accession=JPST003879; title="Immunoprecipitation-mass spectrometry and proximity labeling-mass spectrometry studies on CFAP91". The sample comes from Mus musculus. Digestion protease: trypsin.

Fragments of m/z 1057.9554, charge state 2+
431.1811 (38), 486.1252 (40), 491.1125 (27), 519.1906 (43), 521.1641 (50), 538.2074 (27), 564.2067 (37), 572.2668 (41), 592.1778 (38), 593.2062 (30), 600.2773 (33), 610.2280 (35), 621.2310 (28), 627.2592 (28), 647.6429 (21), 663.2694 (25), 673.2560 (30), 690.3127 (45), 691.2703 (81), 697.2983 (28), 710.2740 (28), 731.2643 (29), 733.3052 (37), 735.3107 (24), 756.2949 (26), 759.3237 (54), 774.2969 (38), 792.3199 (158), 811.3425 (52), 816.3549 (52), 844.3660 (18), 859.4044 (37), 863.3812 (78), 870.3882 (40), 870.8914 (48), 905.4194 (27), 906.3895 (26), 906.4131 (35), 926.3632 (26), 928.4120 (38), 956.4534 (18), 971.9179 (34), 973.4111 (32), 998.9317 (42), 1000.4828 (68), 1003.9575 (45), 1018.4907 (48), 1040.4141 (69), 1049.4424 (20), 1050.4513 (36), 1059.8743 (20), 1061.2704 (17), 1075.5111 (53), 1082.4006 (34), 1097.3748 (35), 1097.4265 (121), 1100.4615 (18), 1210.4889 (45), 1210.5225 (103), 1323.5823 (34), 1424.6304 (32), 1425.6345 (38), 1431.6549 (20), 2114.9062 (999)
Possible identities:
1. ATSN(+0.98)GC(+57.02)VTIIGGGDTATC(+57.02)C(+57.02)AK (95%)
Mods: deamidation on N4, carbamidomethylation on C6, carbamidomethylation on C18 and carbamidomethylation on C19
Monoisotopic mass: 2113.9078 Da
Cleavages seen: 11 of 20
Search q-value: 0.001
Protein match: Phosphoglycerate kinase 2 (Pgk2, P09041)
Location: 362-382
Taxon: Mus musculus
Observed mass: 2113.896 Da
Fragment ions: 538.21 = y4, 811.34 = y7, 926.36 = y8, 1040.41 = y10, 1097.43 = y11, 1210.52 = y12, 1323.58 = y13, 1424.63 = y14, 870.89 = y17++, 928.41 = y18++, 971.92 = y19++, 691.27 = b7, 792.32 = b8, 905.42 = b9, 1018.49 = b10, 1075.51 = b11, 673.26 = b7-H2O, 774.30 = b8-H2O, 1000.48 = b10-H2O, 1049.44 = p-NH3++, 2114.91 = p, 1425.63 = y14 isotope